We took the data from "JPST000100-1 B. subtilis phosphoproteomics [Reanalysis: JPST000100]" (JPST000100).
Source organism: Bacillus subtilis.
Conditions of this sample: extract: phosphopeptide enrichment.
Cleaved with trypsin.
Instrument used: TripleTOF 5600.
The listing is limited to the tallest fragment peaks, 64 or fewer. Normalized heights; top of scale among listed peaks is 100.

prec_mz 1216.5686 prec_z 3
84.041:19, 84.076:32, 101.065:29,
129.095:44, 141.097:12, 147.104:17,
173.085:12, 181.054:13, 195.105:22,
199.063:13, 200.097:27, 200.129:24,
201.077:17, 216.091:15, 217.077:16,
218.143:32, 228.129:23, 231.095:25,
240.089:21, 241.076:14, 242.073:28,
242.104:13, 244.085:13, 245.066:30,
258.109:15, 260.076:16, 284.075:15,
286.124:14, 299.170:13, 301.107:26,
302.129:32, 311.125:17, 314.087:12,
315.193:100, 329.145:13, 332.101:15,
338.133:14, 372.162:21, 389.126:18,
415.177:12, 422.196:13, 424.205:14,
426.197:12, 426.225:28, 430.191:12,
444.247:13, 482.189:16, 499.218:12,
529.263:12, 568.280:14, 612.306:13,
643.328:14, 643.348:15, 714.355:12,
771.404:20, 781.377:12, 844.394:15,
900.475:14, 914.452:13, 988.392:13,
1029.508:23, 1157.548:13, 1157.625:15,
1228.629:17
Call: GSDESDDAKTEAQVQSTAEAGQDVAKEEQAQEPAK (60%)
Neutral mass: 3646.684 Da
Labelled peaks:
y2-NH3++	101.07
b3-H2O+	242.07
b4+	389.13
y4+	444.25
y6+	643.35
y7+	771.40
y17++	914.45
b10-H2O+	988.39
y9+	1029.51
y22++	1157.55
y11+	1228.63